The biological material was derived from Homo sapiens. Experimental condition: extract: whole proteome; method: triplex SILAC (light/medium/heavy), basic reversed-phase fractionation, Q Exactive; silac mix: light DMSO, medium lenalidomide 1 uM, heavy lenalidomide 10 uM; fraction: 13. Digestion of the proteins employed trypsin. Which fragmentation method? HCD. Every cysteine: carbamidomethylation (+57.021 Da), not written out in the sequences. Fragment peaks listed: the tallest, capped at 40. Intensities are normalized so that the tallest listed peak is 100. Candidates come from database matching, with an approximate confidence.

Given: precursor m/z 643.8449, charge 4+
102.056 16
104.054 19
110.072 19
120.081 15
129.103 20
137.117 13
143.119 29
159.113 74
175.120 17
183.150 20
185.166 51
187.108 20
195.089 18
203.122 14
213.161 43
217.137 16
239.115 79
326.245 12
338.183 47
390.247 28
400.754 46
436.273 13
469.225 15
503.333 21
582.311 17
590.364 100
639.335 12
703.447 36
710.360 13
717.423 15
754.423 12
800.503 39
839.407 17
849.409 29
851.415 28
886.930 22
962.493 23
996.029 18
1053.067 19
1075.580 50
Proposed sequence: THVMLGAETEEKLFDAPLSISKR
ID confidence: very high
Could also be: none found
Mods: none | Elemental formula: C113H186N30O36S | Precursor error: +5.4 ppm | Intensity explained: 56% | Cleavages seen: 13 of 22 | Neutral mass: 2571.350 Da | Residues whose order the peaks leave open: T1-H2, A7-E8, T9-D15, S21-K22
Identified fragments:
ion	m/z
y1	175.12
y3	390.25
y4	503.33
y5	590.36
y6	703.45
y7	800.50
y7++	400.75
y8++	436.27
y18++	996.03
b2	239.12
b3	338.18
b4	469.23
b5	582.31
b6	639.34
b8	839.41
b15++	851.42
b16++	886.93
immonium E	102.06
immonium M	104.05
immonium H	110.07
immonium F	120.08